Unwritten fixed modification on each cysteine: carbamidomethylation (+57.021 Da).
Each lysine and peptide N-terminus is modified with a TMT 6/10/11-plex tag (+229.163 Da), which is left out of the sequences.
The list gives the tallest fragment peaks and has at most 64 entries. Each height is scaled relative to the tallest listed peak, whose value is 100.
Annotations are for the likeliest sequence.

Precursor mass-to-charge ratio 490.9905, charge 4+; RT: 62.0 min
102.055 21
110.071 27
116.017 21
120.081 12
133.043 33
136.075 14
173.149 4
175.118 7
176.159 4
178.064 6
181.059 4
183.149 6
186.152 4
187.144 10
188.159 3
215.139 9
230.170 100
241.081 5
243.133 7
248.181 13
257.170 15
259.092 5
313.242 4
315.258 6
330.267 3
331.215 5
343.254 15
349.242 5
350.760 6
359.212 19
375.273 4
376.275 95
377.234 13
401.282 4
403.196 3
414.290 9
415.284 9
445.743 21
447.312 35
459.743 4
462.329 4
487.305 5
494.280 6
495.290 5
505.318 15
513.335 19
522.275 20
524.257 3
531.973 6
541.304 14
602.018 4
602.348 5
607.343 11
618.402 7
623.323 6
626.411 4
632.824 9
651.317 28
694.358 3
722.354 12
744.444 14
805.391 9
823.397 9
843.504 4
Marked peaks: y_1 +K at 376.28, y_2 +A at 447.31, y_3 +C at 607.34, b_1 +E at 359.21, b_2 +Y at 522.28, b_3 +E at 651.32, b_4 +A at 722.35, b_5 +T at 823.40, b_5-H2O at 805.39, a_1 at 331.22, a_2 at 494.28, a_3 at 623.32, a_4 at 694.36, imm E at 102.06, imm C(cam) at 133.04, imm Y at 136.08, whole tag at 230.17
Candidate: EYEATLEECCAK
Match probability: 99%
Calculated mass: 1959.9324 Da
Bonds covered: 8 of 11
Source protein: Albumin (ALB, P02769)
Neutral mass: 1959.933 Da
Order taken from the database: L6-C9

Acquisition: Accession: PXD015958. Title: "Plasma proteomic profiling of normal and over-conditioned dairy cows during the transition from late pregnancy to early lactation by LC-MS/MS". The sample analysed here came from Bos taurus. Conditions of this sample: strain: Holstein; material: blood plasma. Digestion of the proteins employed trypsin. Run on Q Exactive Plus.